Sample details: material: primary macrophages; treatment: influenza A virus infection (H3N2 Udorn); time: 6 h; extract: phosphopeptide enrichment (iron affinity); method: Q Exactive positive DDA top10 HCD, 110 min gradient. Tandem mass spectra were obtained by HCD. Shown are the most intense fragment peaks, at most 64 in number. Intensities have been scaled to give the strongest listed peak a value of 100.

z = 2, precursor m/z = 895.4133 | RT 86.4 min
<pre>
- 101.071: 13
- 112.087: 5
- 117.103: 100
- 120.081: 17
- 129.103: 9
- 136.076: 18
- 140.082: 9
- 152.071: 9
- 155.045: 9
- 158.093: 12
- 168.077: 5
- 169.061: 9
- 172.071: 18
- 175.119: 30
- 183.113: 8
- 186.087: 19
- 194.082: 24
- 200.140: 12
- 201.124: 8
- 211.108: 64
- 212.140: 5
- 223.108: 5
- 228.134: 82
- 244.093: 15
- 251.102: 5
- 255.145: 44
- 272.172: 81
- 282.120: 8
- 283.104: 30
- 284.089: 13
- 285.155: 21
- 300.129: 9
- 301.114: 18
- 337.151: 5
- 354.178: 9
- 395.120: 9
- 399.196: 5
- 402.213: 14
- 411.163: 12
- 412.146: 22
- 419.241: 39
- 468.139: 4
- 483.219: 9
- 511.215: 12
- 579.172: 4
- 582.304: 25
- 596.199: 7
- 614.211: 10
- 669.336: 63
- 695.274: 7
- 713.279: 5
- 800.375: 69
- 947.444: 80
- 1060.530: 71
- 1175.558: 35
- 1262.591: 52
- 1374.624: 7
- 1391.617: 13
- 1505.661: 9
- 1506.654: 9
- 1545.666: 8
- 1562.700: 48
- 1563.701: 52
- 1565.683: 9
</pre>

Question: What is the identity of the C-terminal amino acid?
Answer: That is arginine (R).

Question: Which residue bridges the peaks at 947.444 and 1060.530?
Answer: The residue matching the gap of 113.086 is leucine or isoleucine (L/I), residue mass 113.084.

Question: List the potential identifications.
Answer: VQGNESDLFMSYFPR (confidence 99%)

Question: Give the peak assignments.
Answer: b2 at 228.134 | y2 at 272.172 | y7 at 947.444 | y8 at 1060.530 | y6 at 800.375 | b2-NH3 at 211.108 | y5 at 669.336 | y10 at 1262.591 | y13 13C at 1563.701 | y13 at 1562.700 | y2-NH3 at 255.145 | y3 at 419.241 | y9 at 1175.558 | y1 at 175.119 | internal GNE-H2O at 283.104 | y4 at 582.304 | b3 at 285.155 | internal QG at 186.087 | internal GN at 172.071 | internal GNE at 301.114 | imm Y at 136.076 | imm F at 120.081 | internal NE at 244.093 | y3-NH3 at 402.213 | imm Q at 101.071 | b5-NH3 at 511.215 | a2 at 200.140 | y1-NH3 at 158.093 | y12 13C at 1506.654 | y12 at 1505.661 | internal QGN at 300.129 | y13-NH3 at 1545.666 | internal SY-CO at 223.108 | b7-NH3 at 713.279 | imm R-NH3 at 112.087 | b4 at 399.196 | internal SY at 251.102

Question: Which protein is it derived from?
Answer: Macrophage-capping protein (CAPG, P40121), residues 98 to 112.